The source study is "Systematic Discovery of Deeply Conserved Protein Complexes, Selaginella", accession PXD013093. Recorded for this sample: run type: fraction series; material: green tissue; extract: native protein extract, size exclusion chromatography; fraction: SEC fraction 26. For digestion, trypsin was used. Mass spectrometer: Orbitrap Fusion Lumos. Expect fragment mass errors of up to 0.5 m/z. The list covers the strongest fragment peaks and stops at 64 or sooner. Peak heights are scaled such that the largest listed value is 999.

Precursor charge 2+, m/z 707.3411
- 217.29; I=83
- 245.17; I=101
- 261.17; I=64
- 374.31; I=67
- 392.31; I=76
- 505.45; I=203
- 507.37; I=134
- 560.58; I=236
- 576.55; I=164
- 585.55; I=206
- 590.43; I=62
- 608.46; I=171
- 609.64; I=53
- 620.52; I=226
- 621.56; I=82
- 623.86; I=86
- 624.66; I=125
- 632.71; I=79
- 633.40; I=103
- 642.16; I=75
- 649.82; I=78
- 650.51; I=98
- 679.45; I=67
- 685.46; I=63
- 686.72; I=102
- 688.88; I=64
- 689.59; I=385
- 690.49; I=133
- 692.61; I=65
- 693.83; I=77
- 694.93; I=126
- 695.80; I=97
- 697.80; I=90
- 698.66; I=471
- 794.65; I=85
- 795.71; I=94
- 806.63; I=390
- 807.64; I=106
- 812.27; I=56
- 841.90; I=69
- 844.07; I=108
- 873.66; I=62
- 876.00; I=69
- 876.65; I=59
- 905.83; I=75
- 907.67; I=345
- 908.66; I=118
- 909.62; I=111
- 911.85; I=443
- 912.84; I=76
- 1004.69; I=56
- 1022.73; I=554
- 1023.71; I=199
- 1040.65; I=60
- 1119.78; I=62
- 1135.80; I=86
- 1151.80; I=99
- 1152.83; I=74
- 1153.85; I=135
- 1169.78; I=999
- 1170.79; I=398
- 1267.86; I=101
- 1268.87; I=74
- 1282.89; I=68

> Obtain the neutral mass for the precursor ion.
Using (m/z − 1.00728) × 2, the mass is 1412.668 Da.

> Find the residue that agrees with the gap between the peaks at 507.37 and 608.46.
For a gap of 101.09, the match is threonine (T), with residue mass 101.05.

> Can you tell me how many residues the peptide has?
Number of residues: 12.

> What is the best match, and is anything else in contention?
MLFDTVSDMLNK, confident, 99%

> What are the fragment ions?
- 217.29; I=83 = a2
- 245.17; I=101 = none
- 261.17; I=64 = none
- 374.31; I=67 = none
- 392.31; I=76 = b3
- 505.45; I=203 = y4
- 507.37; I=134 = b4
- 560.58; I=236 = none
- 576.55; I=164 = y10-H2O^2
- 585.55; I=206 = y10^2
- 590.43; I=62 = b5-H2O
- 608.46; I=171 = b5
- 609.64; I=53 = b5 isotope
- 620.52; I=226 = y5
- 621.56; I=82 = y5 isotope
- 623.86; I=86 = none
- 624.66; I=125 = none
- 632.71; I=79 = none
- 633.40; I=103 = none
- 642.16; I=75 = y11^2
- 649.82; I=78 = none
- 650.51; I=98 = none
- 679.45; I=67 = a6
- 685.46; I=63 = none
- 686.72; I=102 = none
- 688.88; I=64 = none
- 689.59; I=385 = b6-H2O
- 690.49; I=133 = none
- 692.61; I=65 = none
- 693.83; I=77 = none
- 694.93; I=126 = none
- 695.80; I=97 = none
- 697.80; I=90 = none
- 698.66; I=471 = p-H2O^2
- 794.65; I=85 = b7
- 795.71; I=94 = none
- 806.63; I=390 = y7
- 807.64; I=106 = y7 isotope
- 812.27; I=56 = none
- 841.90; I=69 = none
- 844.07; I=108 = none
- 873.66; I=62 = none
- 876.00; I=69 = none
- 876.65; I=59 = none
- 905.83; I=75 = none
- 907.67; I=345 = y8
- 908.66; I=118 = y8 isotope
- 909.62; I=111 = b8
- 911.85; I=443 = none
- 912.84; I=76 = none
- 1004.69; I=56 = y9-H2O
- 1022.73; I=554 = y9
- 1023.71; I=199 = y9 isotope
- 1040.65; I=60 = b9
- 1119.78; I=62 = none
- 1135.80; I=86 = b10-H2O
- 1151.80; I=99 = y10-H2O
- 1152.83; I=74 = y10-H2O isotope
- 1153.85; I=135 = b10
- 1169.78; I=999 = y10
- 1170.79; I=398 = y10 isotope
- 1267.86; I=101 = b11
- 1268.87; I=74 = b11 isotope
- 1282.89; I=68 = y11

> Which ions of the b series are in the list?
b3, b4, b5, b7, b8, b9, b10 and b11.

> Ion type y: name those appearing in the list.
y4, y5, y7, y8, y9, y10 and y11.

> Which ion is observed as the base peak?
The ion at m/z 1169.78 is y10, corresponding to the last 10 residues (FDTVSDMLNK), charge 1+.

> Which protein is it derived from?
NAD-dependent epimerase/dehydratase domain-containing protein (SELMODRAFT_227659, D8R4T9), residues 308 to 319; number of other genes with the same peptide: 1.